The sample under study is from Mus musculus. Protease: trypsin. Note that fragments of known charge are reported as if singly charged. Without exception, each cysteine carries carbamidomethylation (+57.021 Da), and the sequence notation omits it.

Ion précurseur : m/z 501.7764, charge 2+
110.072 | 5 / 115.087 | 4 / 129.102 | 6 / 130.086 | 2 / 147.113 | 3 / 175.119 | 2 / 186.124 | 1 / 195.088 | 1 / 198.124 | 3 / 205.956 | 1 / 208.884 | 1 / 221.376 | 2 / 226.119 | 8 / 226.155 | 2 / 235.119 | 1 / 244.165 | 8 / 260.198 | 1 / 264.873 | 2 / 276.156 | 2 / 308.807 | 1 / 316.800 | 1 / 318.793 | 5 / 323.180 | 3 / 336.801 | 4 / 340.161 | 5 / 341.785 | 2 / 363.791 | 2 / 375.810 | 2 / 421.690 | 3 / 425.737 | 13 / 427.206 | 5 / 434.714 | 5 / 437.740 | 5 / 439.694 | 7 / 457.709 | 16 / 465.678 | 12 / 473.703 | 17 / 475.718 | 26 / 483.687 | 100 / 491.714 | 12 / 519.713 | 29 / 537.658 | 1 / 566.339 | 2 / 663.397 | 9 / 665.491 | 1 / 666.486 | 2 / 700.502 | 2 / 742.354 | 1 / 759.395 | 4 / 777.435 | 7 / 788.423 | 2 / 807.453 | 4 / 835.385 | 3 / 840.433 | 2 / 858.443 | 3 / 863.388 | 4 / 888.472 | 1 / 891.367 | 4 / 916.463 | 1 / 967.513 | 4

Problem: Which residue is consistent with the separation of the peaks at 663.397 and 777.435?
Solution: The gap comes to 114.038. The residue that fits is asparagine (N), residue mass 114.043.

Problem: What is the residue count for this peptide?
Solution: It contains 9 residues.

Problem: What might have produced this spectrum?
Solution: PQNPHGKPK
P(correct): 99%
Close rivals: -

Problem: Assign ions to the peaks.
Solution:
- 110.072: Imm-H
- 129.102: y1-H2O
- 130.086: y1-NH3
- 147.113: y1
- 198.124: a2
- 226.119: b2
- 226.155: y2-H2O
- 244.165: y2
- 340.161: b3
- 566.339: y5
- 663.397: y6
- 759.395: b7
- 777.435: y7
- 888.472: y8-NH3

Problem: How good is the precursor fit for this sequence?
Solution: Using the theoretical m/z of 501.7776, one obtains an error of -2.4 ppm.

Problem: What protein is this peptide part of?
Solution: Nucleolin (Ncl, P09405), residues 516 to 524.

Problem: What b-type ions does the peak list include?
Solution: b2, b3 and b7.